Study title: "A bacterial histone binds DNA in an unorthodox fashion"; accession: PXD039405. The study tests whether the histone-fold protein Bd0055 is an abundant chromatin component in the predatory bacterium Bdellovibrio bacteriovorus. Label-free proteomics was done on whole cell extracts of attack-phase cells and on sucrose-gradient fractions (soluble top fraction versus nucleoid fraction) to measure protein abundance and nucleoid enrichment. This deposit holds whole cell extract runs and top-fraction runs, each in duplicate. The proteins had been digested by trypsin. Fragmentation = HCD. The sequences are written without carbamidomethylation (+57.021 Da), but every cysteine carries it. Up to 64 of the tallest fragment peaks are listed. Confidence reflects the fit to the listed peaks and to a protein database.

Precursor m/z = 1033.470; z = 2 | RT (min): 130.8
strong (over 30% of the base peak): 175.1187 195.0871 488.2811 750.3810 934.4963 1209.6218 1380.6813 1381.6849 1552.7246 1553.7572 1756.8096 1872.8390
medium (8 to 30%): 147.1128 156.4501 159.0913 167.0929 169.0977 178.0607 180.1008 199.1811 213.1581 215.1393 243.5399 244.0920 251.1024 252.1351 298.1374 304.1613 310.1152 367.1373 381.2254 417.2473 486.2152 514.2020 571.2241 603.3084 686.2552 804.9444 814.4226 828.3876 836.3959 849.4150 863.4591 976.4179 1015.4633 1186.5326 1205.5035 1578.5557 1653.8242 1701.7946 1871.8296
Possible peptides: {"GHDGFGDGNFQALFDAIER": "99%"}
Formula: C91H128N26O30
Calculated mass: 2064.9290 Da
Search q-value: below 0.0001
Order taken from the database: G1-H2, G8-N9, F10-Q11
Fragment matches:
y1 +R	175.1187
y2 +E	304.1613
y3 +I	417.2473
y4 +A	488.2811
y5 +D	603.3084
y6 +F	750.3810
y7 +L	863.4591
y8 +A	934.4963
y10 +FQ	1209.6218
y12 +GN	1380.6813
y14 +GD	1552.7246
y16 +GF	1756.8096
y17 +D	1871.8296
b2 +GH	195.0871
b3 +D	310.1152
b4 +G	367.1373
b5 +F	514.2020
b6 +G	571.2241
b7 +D	686.2552
a2	167.0929
y12 13C	1381.6849
y17 13C	1872.8390